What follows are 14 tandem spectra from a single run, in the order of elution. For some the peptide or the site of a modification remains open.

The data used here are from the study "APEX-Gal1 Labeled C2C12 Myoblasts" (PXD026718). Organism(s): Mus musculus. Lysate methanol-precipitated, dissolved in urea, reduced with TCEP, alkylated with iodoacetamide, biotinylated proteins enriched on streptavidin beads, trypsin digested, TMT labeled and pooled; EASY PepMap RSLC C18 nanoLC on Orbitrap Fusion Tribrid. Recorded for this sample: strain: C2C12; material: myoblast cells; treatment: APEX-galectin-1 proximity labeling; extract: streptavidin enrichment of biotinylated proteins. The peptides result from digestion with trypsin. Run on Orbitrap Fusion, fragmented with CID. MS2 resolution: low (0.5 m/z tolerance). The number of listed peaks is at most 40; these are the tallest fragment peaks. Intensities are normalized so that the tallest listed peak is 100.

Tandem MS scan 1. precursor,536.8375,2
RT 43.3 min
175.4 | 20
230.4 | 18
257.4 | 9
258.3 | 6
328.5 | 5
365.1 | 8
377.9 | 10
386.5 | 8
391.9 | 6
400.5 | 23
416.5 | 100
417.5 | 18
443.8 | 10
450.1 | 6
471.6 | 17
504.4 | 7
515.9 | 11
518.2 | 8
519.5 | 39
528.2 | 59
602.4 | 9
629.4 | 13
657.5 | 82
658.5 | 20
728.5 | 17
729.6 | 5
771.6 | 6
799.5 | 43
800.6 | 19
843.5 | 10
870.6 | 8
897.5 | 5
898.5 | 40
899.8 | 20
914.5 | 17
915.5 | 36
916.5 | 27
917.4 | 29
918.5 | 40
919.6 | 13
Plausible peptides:
#1 K(tmt)LGEAAVR 0.60
#2 something else 0.40
Labelled peaks: 175.4 is y1+; 365.1 is b5++; 400.5 is b6++; 416.5 is y4+; 417.5 is y4+ isotope; 450.1 is b7++; 471.6 is b2+; 528.2 is prec-H2O++; 602.4 is y6+; 629.4 is a4+; 657.5 is b4+; 658.5 is b4+ isotope; 728.5 is b5+; 729.6 is b5+ isotope; 771.6 is a6+; 799.5 is b6+; 800.6 is b6+ isotope; 870.6 is a7+; 898.5 is b7+

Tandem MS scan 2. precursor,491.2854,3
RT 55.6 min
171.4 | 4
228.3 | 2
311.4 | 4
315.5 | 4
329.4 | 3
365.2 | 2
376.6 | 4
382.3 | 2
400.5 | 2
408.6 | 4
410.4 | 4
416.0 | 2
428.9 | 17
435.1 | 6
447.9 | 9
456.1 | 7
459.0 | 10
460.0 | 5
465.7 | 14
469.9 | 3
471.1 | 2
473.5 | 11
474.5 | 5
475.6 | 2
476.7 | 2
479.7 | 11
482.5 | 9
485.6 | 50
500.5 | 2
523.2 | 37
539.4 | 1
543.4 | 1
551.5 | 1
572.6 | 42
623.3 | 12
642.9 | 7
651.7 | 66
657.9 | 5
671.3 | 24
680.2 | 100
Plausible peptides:
#1 IGGTVDNSVRPK(tmt) 0.99
Elemental formula: C60[13C]4H111N18[15N]O20
Bonds covered: 10 of 11
Labelled peaks: 171.4 is b2+; 228.3 is b3+; 311.4 is b4-H2O+; 315.5 is y3++; 376.6 is y1+; 408.6 is y5++; 447.9 is y11-H2O+++; 465.7 is y6++; 473.5 is y2+; 485.6 is prec-H2O+++; 500.5 is b10++; 523.2 is y7++; 572.6 is y8++; 623.3 is y9++; 651.7 is y10++; 671.3 is y11-H2O++; 680.2 is y11++

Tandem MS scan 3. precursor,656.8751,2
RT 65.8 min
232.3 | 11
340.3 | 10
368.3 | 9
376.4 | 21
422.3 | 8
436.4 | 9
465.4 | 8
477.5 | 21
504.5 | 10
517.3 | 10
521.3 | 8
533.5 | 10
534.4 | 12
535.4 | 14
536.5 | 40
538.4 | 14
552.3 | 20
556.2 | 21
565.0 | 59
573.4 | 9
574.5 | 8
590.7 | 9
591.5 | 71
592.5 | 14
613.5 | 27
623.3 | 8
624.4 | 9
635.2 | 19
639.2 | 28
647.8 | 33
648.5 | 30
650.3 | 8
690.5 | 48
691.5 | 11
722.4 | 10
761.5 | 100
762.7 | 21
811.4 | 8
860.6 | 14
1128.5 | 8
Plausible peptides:
#1 SPGPNVAVNTK(tmt) 0.99
Elemental formula: C54[13C]4H98N15[15N]O18
Bonds covered: 9 of 10
Labelled peaks: 376.4 is y1+; 436.4 is b5-NH3+; 477.5 is y2+; 534.4 is b6-H2O+; 535.4 is b6-NH3+; 536.5 is y8++; 552.3 is b6+; 565.0 is y9++; 573.4 is y3-H2O+; 591.5 is y3+; 592.5 is y3+ isotope; 613.5 is y10++; 623.3 is b7+; 647.8 is prec-H2O++; 690.5 is y4+; 691.5 is y4+ isotope; 722.4 is b8+; 761.5 is y5+; 762.7 is y5+ isotope; 860.6 is y6+; 1128.5 is y9+

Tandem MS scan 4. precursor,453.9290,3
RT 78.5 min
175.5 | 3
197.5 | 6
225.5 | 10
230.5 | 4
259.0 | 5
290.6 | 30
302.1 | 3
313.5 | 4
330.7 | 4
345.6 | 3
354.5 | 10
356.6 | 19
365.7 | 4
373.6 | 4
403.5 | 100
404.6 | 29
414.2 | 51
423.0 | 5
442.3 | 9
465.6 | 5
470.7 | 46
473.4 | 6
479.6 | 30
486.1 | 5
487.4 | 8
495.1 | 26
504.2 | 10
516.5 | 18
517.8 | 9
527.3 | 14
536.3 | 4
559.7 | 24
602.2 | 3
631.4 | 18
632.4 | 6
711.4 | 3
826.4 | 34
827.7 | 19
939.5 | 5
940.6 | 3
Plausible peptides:
#1 ELEK(tmt)DLIDR 0.99
Elemental formula: C56[13C]4H103N14[15N]O20
Bonds covered: 7 of 8
Labelled peaks: 175.5 is y1+; 259.0 is y4++; 290.6 is y2+; 356.6 is b4-H2O++; 365.7 is b4++; 373.6 is y7+++; 403.5 is y3+; 404.6 is y3+ isotope; 414.2 is b5-H2O++; 423.0 is b5++; 470.7 is b6-H2O++; 479.6 is b6++; 486.1 is y6-H2O++; 495.1 is y6++; 516.5 is y4+; 527.3 is b7-H2O++; 536.3 is b7++; 559.7 is y7++; 631.4 is y5+; 632.4 is y5+ isotope

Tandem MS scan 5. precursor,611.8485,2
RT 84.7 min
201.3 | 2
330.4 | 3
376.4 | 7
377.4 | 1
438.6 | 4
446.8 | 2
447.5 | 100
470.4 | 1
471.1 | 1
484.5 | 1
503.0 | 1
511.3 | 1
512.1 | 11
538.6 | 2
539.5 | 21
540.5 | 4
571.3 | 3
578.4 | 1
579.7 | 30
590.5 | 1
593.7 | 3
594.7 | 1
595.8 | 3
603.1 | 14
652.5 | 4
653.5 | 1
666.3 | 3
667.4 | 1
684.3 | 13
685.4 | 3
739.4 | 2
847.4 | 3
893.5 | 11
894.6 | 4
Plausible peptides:
#1 SLEPGSIYK(tmt) 0.99
Elemental formula: C53[13C]4H92N11[15N]O17
Bonds covered: 5 of 8
Labelled peaks: 330.4 is b3+; 376.4 is y1+; 377.4 is y1+ isotope; 447.5 is y6++; 512.1 is y7++; 539.5 is y2+; 540.5 is y2+ isotope; 571.3 is b6+; 603.1 is prec-H2O++; 652.5 is y3+; 653.5 is y3+ isotope; 666.3 is b7-H2O+; 667.4 is b7-H2O+ isotope; 684.3 is b7+; 685.4 is b7+ isotope; 847.4 is b8+; 893.5 is y6+; 894.6 is y6+ isotope

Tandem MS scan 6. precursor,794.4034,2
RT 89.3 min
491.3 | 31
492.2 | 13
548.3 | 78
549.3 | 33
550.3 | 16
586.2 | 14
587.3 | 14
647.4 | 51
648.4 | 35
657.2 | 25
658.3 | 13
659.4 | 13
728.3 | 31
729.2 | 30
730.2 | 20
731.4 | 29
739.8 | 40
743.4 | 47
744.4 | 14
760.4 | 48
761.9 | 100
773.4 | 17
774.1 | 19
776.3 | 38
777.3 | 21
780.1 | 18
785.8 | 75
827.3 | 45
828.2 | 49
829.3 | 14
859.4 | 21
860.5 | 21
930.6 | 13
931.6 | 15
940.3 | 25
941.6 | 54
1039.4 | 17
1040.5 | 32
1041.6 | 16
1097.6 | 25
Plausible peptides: no confident match

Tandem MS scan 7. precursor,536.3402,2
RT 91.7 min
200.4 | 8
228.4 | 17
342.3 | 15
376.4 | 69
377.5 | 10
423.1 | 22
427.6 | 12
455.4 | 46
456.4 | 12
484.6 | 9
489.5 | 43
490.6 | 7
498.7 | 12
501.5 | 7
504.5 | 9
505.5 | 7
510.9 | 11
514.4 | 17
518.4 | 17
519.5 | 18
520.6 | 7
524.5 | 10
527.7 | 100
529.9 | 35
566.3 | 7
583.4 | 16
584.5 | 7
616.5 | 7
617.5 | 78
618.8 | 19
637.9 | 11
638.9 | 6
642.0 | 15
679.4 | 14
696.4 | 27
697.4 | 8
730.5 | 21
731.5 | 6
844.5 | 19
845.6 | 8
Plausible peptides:
#1 NLNIQLK(tmt) 0.98
Elemental formula: C45[13C]4H87N12[15N]O13
Bonds covered: 5 of 6
Labelled peaks: 200.4 is a2+; 228.4 is b2+; 342.3 is b3+; 376.4 is y1+; 377.5 is y1+ isotope; 423.1 is y5++; 455.4 is b4+; 456.4 is b4+ isotope; 489.5 is y2+; 490.6 is y2+ isotope; 527.7 is prec-H2O++; 566.3 is b5-NH3+; 583.4 is b5+; 584.5 is b5+ isotope; 617.5 is y3+; 679.4 is b6-NH3+; 696.4 is b6+; 697.4 is b6+ isotope; 730.5 is y4+; 731.5 is y4+ isotope; 844.5 is y5+; 845.6 is y5+ isotope

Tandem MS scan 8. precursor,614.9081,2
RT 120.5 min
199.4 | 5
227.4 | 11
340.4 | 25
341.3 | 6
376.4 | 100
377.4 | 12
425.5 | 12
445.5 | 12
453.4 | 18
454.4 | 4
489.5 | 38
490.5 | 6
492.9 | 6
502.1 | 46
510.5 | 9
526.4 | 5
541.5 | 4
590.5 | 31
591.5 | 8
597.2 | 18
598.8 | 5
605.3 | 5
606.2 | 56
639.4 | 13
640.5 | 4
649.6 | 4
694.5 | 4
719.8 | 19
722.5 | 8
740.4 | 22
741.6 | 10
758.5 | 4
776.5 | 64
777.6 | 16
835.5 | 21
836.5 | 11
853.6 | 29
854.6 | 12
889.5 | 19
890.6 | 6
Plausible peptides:
#1 LILIGETIK(tmt) 0.99
Elemental formula: C55[13C]4H106N11[15N]O15
Bonds covered: 7 of 8
Labelled peaks: 199.4 is a2+; 227.4 is b2+; 340.4 is b3+; 376.4 is y1+; 377.4 is y1+ isotope; 425.5 is a4+; 445.5 is y6++; 453.4 is b4+; 454.4 is b4+ isotope; 489.5 is y2+; 490.5 is y2+ isotope; 492.9 is y7-H2O++; 502.1 is y7++; 510.5 is b5+; 590.5 is y3+; 591.5 is y3+ isotope; 606.2 is prec-H2O++; 639.4 is b6+; 640.5 is b6+ isotope; 722.5 is b7-H2O+; 740.4 is b7+; 741.6 is b7+ isotope; 758.5 is y5-H2O+; 776.5 is y5+; 777.6 is y5+ isotope; 835.5 is b8-H2O+; 836.5 is b8-H2O+ isotope; 853.6 is b8+; 854.6 is b8+ isotope; 889.5 is y6+; 890.6 is y6+ isotope

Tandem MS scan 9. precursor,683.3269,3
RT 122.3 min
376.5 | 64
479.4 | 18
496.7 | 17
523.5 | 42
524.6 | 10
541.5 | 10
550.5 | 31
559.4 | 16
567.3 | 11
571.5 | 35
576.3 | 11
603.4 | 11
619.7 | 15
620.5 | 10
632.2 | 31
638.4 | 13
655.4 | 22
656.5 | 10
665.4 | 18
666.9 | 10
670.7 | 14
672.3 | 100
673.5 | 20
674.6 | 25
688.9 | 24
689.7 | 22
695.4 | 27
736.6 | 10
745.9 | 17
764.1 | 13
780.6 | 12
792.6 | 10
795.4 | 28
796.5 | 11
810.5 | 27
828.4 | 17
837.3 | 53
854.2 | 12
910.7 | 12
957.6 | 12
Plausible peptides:
#1 LNMEAINYM(ox)AADGDFK(tmt) 0.99
Elemental formula: C86[13C]4H139N20[15N]O29S2
Bonds covered: 9 of 15
Labelled peaks: 376.5 is y1+; 523.5 is y2+; 524.6 is y2+ isotope; 550.5 is y8++; 559.4 is b5+; 632.2 is y9++; 638.4 is y3+; 655.4 is b6-NH3+; 656.5 is b6-NH3+ isotope; 672.3 is b6+; 673.5 is b6+ isotope; 688.9 is y10++; 695.4 is y4+; 810.5 is y5+; 837.3 is b15++

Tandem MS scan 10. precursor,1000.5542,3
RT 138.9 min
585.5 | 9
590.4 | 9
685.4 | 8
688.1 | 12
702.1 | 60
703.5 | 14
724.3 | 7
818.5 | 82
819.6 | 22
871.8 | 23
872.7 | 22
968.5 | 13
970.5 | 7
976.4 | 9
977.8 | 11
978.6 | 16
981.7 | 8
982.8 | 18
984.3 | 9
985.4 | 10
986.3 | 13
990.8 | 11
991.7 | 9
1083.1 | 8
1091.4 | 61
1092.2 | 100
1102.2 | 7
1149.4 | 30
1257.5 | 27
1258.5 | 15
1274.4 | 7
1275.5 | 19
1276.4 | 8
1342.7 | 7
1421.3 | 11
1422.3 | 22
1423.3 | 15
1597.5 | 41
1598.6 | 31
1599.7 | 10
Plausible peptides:
#1 (tmt)-STATIN(deam)NIK(tmt)PGADYTITLYAVTGR 0.85
#2 something else 0.15
Elemental formula: C128[13C]8H221N31[15N]2O42
Bonds covered: 6 of 23
Labelled peaks: 590.4 is b4+; 685.4 is b5-H2O+; 702.1 is b9++; 703.5 is b5+; 818.5 is b6+; 819.6 is b6+ isotope; 871.8 is b13++; 976.4 is y9-NH3+; 977.8 is y16++; 1091.4 is y18++; 1102.2 is b17-H2O++; 1149.4 is y19++; 1257.5 is y11+; 1258.5 is y11+ isotope; 1597.5 is y15+; 1598.6 is y15+ isotope

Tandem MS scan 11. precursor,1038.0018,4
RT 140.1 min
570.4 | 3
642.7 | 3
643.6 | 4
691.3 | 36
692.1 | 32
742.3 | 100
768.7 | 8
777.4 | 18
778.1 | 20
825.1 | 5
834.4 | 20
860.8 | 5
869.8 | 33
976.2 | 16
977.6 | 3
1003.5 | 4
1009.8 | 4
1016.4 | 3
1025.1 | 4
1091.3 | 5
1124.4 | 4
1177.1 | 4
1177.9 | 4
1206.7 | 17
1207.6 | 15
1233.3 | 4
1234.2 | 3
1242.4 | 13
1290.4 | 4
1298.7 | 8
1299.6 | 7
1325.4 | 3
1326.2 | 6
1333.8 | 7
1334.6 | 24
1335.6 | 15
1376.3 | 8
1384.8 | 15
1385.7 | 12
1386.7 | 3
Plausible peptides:
#1 LEEGTYSC(cam)LATNELGSAESSVNVALATPGEGGEDAVGHK(tmt) 0.90
Elemental formula: C171[13C]4H279N46[15N]O67S
Bonds covered: 10 of 38
Labelled peaks: 570.4 is y3+; 691.3 is y12++; 742.3 is y21+++; 777.4 is y14++; 834.4 is y15++; 869.8 is y16++; 976.2 is y18++; 1124.4 is b10+; 1177.1 is y22++; 1206.7 is b23++; 1233.3 is b24-H2O++; 1242.4 is b24++; 1298.7 is b25++; 1334.6 is b26++; 1384.8 is b27++

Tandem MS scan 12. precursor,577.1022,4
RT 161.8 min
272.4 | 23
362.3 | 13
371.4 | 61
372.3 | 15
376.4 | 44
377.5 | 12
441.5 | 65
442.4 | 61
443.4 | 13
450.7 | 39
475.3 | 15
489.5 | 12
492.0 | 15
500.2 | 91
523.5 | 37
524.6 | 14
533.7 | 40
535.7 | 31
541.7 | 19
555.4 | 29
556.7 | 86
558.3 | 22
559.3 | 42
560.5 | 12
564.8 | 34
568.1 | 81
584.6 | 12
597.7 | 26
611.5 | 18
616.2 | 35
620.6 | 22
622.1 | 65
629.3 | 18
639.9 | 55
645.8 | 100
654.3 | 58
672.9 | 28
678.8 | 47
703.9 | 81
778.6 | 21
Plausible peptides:
#1 (tmt)-AVEVATVVIQPTALQLAVPR at M+1 0.65
#2 something else 0.35
Labelled peaks: 272.4 is y2+; 371.4 is y3+; 533.7 is y10++; 555.4 is y5+; 597.7 is y11++; 611.5 is b10-H2O++ or b4-NH3+; 620.6 is b10++; 654.3 is y12++; 703.9 is y13++; 778.6 is y7-H2O+

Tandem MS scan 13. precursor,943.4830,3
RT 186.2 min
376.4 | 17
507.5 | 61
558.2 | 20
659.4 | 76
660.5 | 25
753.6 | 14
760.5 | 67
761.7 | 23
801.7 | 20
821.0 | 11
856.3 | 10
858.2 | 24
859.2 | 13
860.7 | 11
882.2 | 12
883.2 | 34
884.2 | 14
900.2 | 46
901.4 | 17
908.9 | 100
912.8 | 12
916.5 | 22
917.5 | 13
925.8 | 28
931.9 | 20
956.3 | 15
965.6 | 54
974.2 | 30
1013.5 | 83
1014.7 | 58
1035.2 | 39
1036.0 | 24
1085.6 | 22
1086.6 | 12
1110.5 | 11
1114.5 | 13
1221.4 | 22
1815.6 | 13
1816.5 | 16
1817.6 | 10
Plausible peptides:
#1 MFYDNTGAPINVMFLTPGVTPWK(tmt) 0.90
Elemental formula: C130[13C]4H199N28[15N]O34S2
Bonds covered: 10 of 22
Labelled peaks: 376.4 is y1+; 507.5 is y7++; 558.2 is y8++; 659.4 is y3+; 660.5 is y3+ isotope; 753.6 is y11++; 760.5 is y4+; 801.7 is b14++; 858.2 is b15++; 882.2 is b8-H2O+; 900.2 is b8+; 901.4 is b8+ isotope; 908.9 is b16++; 916.5 is y6+; 917.5 is y6+ isotope; 1013.5 is y7+; 1035.2 is b19++; 1085.6 is b20++; 1110.5 is b10+; 1114.5 is y8+

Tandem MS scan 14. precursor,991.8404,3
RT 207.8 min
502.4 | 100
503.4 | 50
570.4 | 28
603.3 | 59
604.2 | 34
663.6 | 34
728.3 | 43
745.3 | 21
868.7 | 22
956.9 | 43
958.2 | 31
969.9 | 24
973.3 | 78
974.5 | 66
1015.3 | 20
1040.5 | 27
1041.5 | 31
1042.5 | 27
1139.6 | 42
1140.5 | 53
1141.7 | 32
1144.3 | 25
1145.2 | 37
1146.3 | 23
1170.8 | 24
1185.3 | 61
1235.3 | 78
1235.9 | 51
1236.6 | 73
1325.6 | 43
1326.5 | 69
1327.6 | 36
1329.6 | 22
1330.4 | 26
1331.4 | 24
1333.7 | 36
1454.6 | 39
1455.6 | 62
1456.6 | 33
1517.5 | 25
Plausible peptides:
#1 (tmt)-LPLAGEMVVWEPALEDC(cam)EVTPVTDA at M+3 0.85
#2 something else 0.15
Elemental formula: C129[13C]4H209N28[15N]O43S2
Bonds covered: 7 of 24
Labelled peaks: 502.4 is y5+; 570.4 is b9++; 603.3 is y6+; 868.7 is b14++; 1040.5 is b8+; 1139.6 is b9+; 1235.3 is y11+ or b20++; 1325.6 is b10+; 1454.6 is b11+